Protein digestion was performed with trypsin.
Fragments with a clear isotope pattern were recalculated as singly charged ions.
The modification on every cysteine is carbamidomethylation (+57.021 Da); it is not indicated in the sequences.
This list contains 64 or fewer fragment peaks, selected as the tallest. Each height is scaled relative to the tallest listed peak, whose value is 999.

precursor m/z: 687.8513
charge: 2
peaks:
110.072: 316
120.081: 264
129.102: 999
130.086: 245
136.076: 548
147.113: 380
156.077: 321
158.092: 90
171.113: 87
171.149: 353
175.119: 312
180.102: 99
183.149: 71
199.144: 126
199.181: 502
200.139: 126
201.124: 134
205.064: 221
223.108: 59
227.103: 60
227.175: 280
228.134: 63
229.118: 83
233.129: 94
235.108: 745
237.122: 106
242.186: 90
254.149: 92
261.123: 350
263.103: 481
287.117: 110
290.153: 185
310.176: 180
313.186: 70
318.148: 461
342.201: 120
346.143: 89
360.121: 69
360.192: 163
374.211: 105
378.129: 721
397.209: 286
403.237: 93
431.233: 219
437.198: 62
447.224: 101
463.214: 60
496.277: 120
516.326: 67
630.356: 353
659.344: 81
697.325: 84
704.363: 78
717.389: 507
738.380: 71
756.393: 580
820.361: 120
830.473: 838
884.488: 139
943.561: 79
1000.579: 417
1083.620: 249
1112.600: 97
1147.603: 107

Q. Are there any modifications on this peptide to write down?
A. Nope.

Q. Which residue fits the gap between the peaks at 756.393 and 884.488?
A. The spacing of 128.095 matches lysine (K), whose residue mass is 128.095.

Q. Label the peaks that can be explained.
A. immonium F = 120.081, y1-H2O = 129.102, y1-NH3 = 130.086, immonium Y = 136.076, y1 = 147.113, a2 = 235.108, b2 = 263.103, y2 = 310.176, b3-H2O = 360.121, int PYV = 360.192, b3 = 378.129, y3 = 397.209, int PYVS = 447.224, y4 = 496.277, y5 = 659.344, y6-H2O = 738.380, y6 = 756.393, y7 = 884.488, y9 = 1112.600

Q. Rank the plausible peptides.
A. DFDLKPYVSYK
Conf.: confident

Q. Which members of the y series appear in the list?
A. y1, y2, y3, y4, y5, y6, y7 and y9.